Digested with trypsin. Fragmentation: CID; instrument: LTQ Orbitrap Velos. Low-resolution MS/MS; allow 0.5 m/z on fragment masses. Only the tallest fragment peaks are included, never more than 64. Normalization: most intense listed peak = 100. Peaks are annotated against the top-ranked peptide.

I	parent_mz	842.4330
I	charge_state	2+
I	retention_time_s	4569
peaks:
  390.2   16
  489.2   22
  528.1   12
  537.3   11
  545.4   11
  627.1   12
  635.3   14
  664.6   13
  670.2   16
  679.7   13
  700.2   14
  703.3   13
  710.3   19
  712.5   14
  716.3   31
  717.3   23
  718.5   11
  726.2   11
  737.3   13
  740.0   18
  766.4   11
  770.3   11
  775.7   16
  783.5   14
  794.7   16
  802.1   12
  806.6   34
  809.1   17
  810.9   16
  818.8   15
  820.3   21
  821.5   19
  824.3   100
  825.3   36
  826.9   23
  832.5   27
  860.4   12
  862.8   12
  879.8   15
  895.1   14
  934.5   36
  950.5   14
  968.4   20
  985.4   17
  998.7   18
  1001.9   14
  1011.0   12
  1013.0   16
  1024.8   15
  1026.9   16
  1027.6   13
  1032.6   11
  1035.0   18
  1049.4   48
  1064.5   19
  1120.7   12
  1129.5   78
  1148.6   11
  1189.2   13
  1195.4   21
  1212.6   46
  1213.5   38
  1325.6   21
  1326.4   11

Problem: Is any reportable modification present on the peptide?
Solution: No, none.

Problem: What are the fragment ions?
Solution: 390.2 is y3 | 489.2 is y4 | 716.3 is y6 | 934.5 is y8 | 1049.4 is y9 | 1212.6 is y10 | 1325.6 is y11 | 635.3 is b6 | 968.4 is b9 | 1195.4 is b11 | 1064.5 is b10-H2O | 1213.5 is y10 13C | 1326.4 is y11 13C

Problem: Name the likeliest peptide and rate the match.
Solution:
* ASSILYDAFNIVQDK, 99%